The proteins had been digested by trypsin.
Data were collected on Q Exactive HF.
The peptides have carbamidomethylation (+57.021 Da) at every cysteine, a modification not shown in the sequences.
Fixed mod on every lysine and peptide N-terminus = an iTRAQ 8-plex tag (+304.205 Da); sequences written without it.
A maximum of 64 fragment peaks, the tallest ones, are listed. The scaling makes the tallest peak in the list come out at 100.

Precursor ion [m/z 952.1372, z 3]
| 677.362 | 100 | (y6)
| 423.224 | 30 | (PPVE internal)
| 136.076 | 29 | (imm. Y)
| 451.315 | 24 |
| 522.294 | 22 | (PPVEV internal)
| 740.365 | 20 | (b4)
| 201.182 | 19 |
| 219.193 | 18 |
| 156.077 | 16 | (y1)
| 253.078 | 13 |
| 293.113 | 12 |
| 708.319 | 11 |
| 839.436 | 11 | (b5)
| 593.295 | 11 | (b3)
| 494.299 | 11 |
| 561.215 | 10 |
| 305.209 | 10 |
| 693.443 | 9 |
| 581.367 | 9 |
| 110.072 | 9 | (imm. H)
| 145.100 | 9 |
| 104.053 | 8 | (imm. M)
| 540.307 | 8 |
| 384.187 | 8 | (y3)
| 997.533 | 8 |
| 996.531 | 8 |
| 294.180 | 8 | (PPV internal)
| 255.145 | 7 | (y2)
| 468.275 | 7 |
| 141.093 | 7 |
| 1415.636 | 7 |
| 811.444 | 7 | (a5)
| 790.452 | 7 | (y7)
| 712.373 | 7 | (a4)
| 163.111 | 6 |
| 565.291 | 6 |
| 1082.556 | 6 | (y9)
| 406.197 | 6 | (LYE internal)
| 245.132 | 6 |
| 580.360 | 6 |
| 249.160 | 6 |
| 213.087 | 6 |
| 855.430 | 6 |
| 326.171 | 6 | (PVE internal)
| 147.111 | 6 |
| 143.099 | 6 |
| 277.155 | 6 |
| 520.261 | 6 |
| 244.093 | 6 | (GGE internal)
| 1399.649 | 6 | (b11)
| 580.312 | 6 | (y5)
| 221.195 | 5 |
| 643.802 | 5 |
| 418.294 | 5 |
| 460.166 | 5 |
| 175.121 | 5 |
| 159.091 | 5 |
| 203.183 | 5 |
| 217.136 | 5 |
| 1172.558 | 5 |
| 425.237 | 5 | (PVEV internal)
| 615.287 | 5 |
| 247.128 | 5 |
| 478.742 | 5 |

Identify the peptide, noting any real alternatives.
CGAFVTTDGGELM(ox)LYELPPVEVH - 0.99

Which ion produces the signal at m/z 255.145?
The ion y2 accounts for m/z 255.145: the last 2 residues (VH), charge 1+.